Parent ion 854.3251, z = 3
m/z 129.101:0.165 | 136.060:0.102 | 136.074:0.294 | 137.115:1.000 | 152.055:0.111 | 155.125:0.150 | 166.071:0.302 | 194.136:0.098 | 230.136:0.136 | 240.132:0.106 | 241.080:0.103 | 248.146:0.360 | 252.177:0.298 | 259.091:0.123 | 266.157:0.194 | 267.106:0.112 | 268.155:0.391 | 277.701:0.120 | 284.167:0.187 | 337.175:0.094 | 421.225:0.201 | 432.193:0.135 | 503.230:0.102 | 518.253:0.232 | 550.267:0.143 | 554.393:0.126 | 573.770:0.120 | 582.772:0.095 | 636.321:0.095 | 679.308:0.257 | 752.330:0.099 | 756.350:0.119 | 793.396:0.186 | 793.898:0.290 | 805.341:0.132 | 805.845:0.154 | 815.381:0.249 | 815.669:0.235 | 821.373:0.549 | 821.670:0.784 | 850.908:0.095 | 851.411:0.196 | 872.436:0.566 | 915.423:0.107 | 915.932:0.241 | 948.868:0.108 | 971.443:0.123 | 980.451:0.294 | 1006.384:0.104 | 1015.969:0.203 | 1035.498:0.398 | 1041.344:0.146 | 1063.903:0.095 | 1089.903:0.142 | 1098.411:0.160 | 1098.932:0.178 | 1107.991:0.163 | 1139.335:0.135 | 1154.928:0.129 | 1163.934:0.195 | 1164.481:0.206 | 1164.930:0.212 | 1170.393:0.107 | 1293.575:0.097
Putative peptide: K(+8)MS(ph)DDEDDDEEEYGK(+8)EEHEK(+8) 0.99
Modifications: a heavy SILAC label on K1, phosphorylation on S3, a heavy SILAC label on K15 and a heavy SILAC label on K20; Backbone bonds with an ion: 14 of 19
Annotated peaks: 155.13 -> y1, 284.17 -> y2, 421.23 -> y3, 550.27 -> y4, 679.31 -> y5, 872.44 -> y7, 1035.50 -> y8, 518.25 -> y8 2+, 582.77 -> y9 2+, 1293.58 -> y10, 948.87 -> y15 2+, 1006.38 -> y16 2+, 1063.90 -> y17 2+, 268.16 -> b2, 1139.34 -> b9, 137.12 -> y1-H2O, 266.16 -> y2-H2O, 573.77 -> y9-H2O 2+, 1098.41 -> y18-H3PO4 2+, 1163.93 -> y19-H3PO4 2+, 337.18 -> b3-H3PO4, 1041.34 -> b9-H3PO4, 1170.39 -> b10-H3PO4, 1154.93 -> b19-H3PO4 2+, 194.14 -> internal-GK(+8), 241.08 -> internal-EE-H2O, 259.09 -> internal-EE, 267.11 -> internal-EH, 136.07 -> Imm-Y

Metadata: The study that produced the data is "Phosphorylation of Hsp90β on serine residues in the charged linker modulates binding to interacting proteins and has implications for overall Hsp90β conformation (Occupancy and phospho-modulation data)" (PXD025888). Sample organism: Homo sapiens. The instrument was Orbitrap Fusion.